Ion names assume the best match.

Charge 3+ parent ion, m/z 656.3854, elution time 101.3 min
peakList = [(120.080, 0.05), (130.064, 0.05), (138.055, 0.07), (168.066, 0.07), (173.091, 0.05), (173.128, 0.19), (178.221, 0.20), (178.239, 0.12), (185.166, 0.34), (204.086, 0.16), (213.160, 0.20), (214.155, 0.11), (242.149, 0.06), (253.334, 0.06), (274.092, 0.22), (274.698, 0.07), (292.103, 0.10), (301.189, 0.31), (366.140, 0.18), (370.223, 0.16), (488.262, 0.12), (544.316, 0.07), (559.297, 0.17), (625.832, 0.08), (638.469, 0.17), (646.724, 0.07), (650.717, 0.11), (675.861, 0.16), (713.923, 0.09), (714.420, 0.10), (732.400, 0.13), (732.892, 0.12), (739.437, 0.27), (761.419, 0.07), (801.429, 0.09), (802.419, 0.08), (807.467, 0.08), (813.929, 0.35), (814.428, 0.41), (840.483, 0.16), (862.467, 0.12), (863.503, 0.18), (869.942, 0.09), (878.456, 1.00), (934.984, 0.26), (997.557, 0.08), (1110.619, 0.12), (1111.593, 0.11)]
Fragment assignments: no ion series assigned
Candidate: unknown

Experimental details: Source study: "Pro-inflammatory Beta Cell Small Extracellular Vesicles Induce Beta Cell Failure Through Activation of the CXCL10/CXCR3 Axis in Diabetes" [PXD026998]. The sample originates from Mus musculus. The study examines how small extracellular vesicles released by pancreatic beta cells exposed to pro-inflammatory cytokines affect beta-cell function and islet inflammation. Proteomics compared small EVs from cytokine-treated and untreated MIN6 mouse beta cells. The sample: strain: MIN6; material: small extracellular vesicles from beta cells. Proteins were proteolysed with trypsin. Acquired on Orbitrap Fusion Lumos with HCD.